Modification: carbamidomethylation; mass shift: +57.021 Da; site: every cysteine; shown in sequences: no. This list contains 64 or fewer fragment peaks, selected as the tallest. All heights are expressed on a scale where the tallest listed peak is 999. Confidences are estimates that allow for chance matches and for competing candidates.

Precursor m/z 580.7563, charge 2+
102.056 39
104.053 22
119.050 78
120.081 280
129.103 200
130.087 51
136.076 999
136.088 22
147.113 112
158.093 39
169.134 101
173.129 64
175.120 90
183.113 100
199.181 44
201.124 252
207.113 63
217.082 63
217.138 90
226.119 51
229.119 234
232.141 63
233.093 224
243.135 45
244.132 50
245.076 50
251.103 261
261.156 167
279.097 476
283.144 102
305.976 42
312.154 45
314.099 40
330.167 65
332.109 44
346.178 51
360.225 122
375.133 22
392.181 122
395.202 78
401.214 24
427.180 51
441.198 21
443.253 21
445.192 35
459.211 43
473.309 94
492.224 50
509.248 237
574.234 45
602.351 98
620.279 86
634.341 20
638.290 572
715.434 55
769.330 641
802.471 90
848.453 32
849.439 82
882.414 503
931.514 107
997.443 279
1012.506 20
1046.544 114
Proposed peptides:
1) YDLMENYGR [0.99]
Chemical formula: C50H73N13O17S | Calculated monoisotopic mass: 1159.4968 Da | Precursor error: +1.1 ppm | Taxon: Clostridioides difficile | Order not shown by the fragments: none
Marked peaks: y1 175.120 | y2 232.141 | y3 395.202 | y4 509.248 | y5 638.290 | y6 769.330 | y7 882.414 | y8 997.443 | b2 279.097 | b3 392.181 | y1-NH3 158.093 | y4-NH3 492.224 | y5-H2O 620.279 | a2 251.103 | int DL-CO 201.124 | int DL 229.119 | int MEN 375.133 | imm E 102.056 | imm M 104.053 | imm Y 136.076

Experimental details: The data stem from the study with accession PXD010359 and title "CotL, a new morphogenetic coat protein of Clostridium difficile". Organism(s): Clostridioides difficile 630. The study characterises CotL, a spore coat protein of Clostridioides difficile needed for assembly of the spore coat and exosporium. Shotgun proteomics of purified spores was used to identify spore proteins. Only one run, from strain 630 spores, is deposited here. Sample details: strain: 630; material: spores; extract: total spore proteins, urea 8 M. Digestion enzyme: trypsin. Mass spectrometer Q Exactive HF, fragmentation HCD.